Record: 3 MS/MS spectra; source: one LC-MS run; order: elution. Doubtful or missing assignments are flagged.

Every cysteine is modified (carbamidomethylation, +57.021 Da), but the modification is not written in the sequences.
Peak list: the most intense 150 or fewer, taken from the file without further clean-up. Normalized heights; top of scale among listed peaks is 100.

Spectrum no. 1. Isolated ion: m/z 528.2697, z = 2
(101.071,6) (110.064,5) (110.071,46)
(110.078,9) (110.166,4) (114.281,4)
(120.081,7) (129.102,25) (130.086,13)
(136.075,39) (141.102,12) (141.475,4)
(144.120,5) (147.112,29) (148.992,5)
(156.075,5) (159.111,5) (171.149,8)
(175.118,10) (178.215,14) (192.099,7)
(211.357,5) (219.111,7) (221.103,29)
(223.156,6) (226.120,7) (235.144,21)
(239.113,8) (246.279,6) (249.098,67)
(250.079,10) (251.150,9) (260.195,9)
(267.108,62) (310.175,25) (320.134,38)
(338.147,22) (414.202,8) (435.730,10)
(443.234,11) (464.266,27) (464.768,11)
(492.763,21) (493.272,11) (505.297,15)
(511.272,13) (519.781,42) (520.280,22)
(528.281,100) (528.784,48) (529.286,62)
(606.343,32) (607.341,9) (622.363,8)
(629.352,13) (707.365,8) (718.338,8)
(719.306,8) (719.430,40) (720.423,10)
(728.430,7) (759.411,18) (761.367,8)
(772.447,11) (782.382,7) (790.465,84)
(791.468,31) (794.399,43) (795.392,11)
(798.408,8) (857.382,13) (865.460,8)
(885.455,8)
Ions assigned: none made
Peptide call: unknown

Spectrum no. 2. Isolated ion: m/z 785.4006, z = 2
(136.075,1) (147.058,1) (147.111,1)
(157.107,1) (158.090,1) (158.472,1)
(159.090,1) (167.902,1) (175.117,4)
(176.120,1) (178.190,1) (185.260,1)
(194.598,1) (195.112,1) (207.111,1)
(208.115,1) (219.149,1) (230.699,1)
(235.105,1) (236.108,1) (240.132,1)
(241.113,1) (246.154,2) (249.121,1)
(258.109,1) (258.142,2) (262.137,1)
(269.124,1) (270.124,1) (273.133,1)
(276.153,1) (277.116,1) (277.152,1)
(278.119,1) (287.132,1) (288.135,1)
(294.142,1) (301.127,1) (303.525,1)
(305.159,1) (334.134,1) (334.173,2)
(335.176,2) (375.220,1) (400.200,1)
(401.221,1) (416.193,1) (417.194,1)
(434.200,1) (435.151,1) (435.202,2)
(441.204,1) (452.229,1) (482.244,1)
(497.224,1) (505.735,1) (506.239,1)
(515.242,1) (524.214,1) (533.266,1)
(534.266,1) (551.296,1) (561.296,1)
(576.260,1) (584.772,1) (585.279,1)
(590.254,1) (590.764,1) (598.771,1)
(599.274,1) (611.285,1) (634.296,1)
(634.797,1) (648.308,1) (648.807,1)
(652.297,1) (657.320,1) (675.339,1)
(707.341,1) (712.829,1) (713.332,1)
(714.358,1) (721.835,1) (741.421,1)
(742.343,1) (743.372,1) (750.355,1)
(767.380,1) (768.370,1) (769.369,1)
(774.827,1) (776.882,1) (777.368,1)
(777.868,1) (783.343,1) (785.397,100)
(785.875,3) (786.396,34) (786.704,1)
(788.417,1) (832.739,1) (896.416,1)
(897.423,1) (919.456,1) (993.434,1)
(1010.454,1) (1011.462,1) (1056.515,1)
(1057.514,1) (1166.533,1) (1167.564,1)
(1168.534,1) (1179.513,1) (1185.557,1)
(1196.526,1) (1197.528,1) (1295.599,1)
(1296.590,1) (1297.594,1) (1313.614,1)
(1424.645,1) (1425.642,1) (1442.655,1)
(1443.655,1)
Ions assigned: none made
Peptide call: unknown

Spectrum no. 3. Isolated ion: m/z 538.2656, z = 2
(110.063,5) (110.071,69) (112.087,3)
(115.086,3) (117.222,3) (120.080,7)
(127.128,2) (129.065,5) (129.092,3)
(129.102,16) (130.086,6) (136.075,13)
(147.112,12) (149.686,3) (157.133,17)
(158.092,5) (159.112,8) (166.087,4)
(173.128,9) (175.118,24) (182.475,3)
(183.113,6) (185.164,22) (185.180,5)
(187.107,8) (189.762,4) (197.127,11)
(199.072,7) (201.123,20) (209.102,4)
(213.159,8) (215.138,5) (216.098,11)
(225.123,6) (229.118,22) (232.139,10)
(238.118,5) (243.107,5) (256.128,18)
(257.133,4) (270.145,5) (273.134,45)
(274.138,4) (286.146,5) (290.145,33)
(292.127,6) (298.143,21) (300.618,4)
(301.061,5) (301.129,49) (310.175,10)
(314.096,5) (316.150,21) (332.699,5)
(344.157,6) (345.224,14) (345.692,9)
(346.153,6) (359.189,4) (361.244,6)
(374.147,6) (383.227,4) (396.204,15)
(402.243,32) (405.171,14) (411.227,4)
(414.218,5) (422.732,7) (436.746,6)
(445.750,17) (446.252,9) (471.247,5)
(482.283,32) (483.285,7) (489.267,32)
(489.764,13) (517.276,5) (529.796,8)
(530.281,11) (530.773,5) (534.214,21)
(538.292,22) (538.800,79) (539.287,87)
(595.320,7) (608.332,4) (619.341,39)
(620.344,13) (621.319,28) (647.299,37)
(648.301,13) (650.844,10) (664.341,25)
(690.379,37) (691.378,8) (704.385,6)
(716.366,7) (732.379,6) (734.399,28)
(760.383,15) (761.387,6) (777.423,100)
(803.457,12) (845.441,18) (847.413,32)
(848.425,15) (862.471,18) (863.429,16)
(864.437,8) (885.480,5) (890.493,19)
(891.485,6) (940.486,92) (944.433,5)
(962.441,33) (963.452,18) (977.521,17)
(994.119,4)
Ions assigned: none made
Peptide call: no peptide assigned

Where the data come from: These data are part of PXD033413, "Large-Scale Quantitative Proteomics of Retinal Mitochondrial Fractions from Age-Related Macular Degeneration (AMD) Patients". The sample is from Homo sapiens. Experimental condition: material: retinal pigment epithelium, organelle-enriched fraction; clinical group: early AMD (Minnesota Grading System stage 2). Digestion of the proteins employed trypsin. Instrument = Orbitrap Fusion Lumos.